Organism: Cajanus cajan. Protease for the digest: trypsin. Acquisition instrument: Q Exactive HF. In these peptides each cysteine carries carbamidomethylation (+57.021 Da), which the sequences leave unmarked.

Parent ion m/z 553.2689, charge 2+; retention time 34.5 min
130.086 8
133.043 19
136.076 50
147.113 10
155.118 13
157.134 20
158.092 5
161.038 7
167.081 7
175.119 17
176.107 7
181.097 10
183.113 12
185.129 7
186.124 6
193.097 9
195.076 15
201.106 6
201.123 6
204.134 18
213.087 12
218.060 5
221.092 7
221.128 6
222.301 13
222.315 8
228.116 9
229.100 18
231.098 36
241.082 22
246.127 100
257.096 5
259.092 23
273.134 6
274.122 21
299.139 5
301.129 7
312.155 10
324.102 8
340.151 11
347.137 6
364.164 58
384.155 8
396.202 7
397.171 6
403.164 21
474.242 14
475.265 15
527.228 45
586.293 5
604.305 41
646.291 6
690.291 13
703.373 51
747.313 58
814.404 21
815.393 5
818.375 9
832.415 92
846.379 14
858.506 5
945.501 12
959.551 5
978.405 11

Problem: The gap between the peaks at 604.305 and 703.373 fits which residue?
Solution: The peaks are 99.068 apart, matching valine (V) with residue mass 99.068.

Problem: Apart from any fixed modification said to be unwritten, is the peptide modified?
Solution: None.

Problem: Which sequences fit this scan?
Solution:
1) CLEVEQTAR (near certain, 99%)

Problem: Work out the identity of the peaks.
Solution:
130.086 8 unknown
133.043 19 a1
136.076 50 unknown
147.113 10 unknown
155.118 13 unknown
157.134 20 unknown
158.092 5 y1-NH3
161.038 7 unknown
167.081 7 unknown
175.119 17 y1
176.107 7 unknown
181.097 10 unknown
183.113 12 unknown
185.129 7 unknown
186.124 6 unknown
193.097 9 unknown
195.076 15 unknown
201.106 6 unknown
201.123 6 unknown
204.134 18 unknown
213.087 12 unknown
218.060 5 unknown
221.092 7 unknown
221.128 6 unknown
222.301 13 unknown
222.315 8 unknown
228.116 9 unknown
229.100 18 unknown
231.098 36 unknown
241.082 22 unknown
246.127 100 a2
257.096 5 unknown
259.092 23 unknown
273.134 6 unknown
274.122 21 b2
299.139 5 unknown
301.129 7 unknown
312.155 10 unknown
324.102 8 unknown
340.151 11 unknown
347.137 6 unknown
364.164 58 unknown
384.155 8 unknown
396.202 7 unknown
397.171 6 unknown
403.164 21 b3
474.242 14 unknown
475.265 15 y4
527.228 45 unknown
586.293 5 y5-H2O
604.305 41 y5
646.291 6 unknown
690.291 13 unknown
703.373 51 y6
747.313 58 unknown
814.404 21 y7-H2O
815.393 5 y7-NH3
818.375 9 unknown
832.415 92 y7
846.379 14 unknown
858.506 5 unknown
945.501 12 y8
959.551 5 unknown
978.405 11 unknown
Probably mixed in: EEVGYYCGK, 2+, precursor 552.74. Ions: y1 147.11, y2 204.13, b2 259.09, y3 364.16, y4 527.23, y5 690.29, y6 747.31, y7 846.38